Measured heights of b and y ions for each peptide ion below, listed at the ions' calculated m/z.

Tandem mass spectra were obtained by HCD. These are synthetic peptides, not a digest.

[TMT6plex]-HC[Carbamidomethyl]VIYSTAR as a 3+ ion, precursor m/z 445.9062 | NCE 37
{175.119, 410} <y1+>;
{184.118, 90} <b1++>;
{246.156, 80} <y2+>;
{264.134, 589} <b2++>;
{313.668, 160} <b3++>;
{347.204, 120} <y3+>;
{367.229, 759} <b1+>;
{434.236, 470} <y4+>;
{527.260, 779} <b2+>;
{597.299, 999} <y5+>;
{626.328, 400} <b3+>;
{710.383, 380} <y6+>;
{739.412, 60} <b4+>;
{809.452, 50} <y7+>

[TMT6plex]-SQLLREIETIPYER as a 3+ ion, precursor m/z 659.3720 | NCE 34
{175.119, 999} <y1+>;
{282.642, 111} <y4++>;
{304.162, 37} <y2+>;
{317.202, 62} <b1+>;
{414.269, 333} <b5++>;
{445.261, 99} <b2+>;
{467.225, 25} <y3+>;
{478.790, 197} <b6++>;
{535.332, 86} <b7++>;
{558.345, 210} <b3+>;
{564.278, 419} <y4+>;
{599.853, 382} <b8++>;
{650.377, 444} <b9++>;
{671.429, 111} <b4+>;
{677.362, 74} <y5+>;
{706.919, 469} <b10++>;
{709.886, 25} <y11++>;
{755.446, 49} <b11++>;
{766.428, 25} <y12++>;
{778.409, 148} <y6+>;
{830.457, 25} <y13++>;
{836.977, 86} <b12++>;
{901.498, 247} <b13++>;
{907.452, 99} <y7+>;
{1020.536, 49} <y8+>;
{1149.579, 49} <y9+>

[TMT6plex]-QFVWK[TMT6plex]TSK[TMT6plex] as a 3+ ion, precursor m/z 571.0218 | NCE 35
{120.081, 10} <immonium F>;
{358.229, 719} <b1+>;
{376.276, 310} <y1+>;
{461.310, 220} <y4++>;
{463.308, 280} <y2+>;
{505.297, 460} <b2+>;
{554.350, 669} <y5++>;
{564.355, 549} <y3+>;
{574.355, 390} <b5++>;
{603.884, 460} <y6++>;
{604.366, 579} <b3+>;
{624.879, 160} <b6++>;
{668.395, 80} <b7++>;
{677.418, 999} <y7++>;
{790.445, 90} <b4+>;
{921.613, 60} <y4+>;
{1107.693, 70} <y5+>

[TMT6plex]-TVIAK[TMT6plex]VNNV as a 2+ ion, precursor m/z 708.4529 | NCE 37
{232.129, 50} <y2+>;
{331.218, 999} <b1+>;
{346.172, 30} <y3+>;
{430.286, 829} <b2+>;
{486.336, 639} <b5++>;
{535.871, 330} <b6++>;
{543.370, 500} <b3+>;
{592.892, 380} <b7++>;
{614.407, 340} <b4+>;
{649.913, 310} <b8++>;
{802.498, 130} <y5+>;
{873.536, 200} <y6+>;
{971.665, 30} <b5+>;
{986.620, 180} <y7+>;
{1085.688, 120} <y8+>

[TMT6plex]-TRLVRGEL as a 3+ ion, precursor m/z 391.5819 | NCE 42
{132.102, 723} <y1+>;
{244.163, 368} <b2++>;
{300.705, 482} <b3++>;
{350.239, 413} <b4++>;
{456.801, 80} <b6++>;
{474.267, 299} <y4+>;
{487.319, 69} <b2+>;
{573.336, 999} <y5+>;
{600.403, 138} <b3+>;
{686.420, 253} <y6+>;
{699.471, 207} <b4+>

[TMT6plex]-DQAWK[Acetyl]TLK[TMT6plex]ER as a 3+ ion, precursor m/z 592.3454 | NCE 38
{175.119, 999} <y1+>;
{304.162, 150} <y2+>;
{345.197, 699} <b1+>;
{387.755, 160} <y4++>;
{438.279, 170} <y5++>;
{473.256, 559} <b2+>;
{523.332, 180} <y6++>;
{544.293, 939} <b3+>;
{616.372, 320} <y7++>;
{651.890, 230} <y8++>;
{661.419, 130} <y3+>;
{715.919, 869} <y9++>;
{730.372, 529} <b4+>;
{736.437, 260} <b8++>;
{774.503, 150} <y4+>;
{800.959, 699} <b9++>;
{875.551, 290} <y5+>;
{900.478, 260} <b5+>;
{1001.525, 160} <b6+>;
{1045.657, 280} <y6+>;
{1231.736, 130} <y7+>

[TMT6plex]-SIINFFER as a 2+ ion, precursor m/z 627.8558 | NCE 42
{175.119, 999} <y1+>;
{304.162, 100} <y2+>;
{317.202, 519} <b1+>;
{430.286, 739} <b2+>;
{451.230, 80} <y3+>;
{543.370, 490} <b3+>;
{598.298, 80} <y4+>;
{657.413, 999} <b4+>;
{712.341, 100} <y5+>;
{804.482, 280} <b5+>;
{825.425, 120} <y6+>;
{938.509, 70} <y7+>;
{951.550, 50} <b6+>

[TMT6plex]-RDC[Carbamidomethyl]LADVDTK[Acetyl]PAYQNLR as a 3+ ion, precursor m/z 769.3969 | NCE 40
{175.119, 210} <y1+>;
{251.153, 120} <b2++>;
{331.168, 110} <b3++>;
{423.229, 100} <b5++>;
{480.742, 889} <b6++>;
{501.298, 140} <b2+>;
{530.305, 160} <y4+>;
{587.790, 310} <b8++>;
{693.368, 200} <y5+>;
{723.366, 80} <b10++>;
{764.405, 270} <y6+>;
{861.458, 999} <y7+>;
{960.477, 440} <b6+>;
{1031.563, 100} <y8+>;
{1132.611, 150} <y9+>;
{1174.572, 260} <b8+>;
{1247.638, 80} <y10+>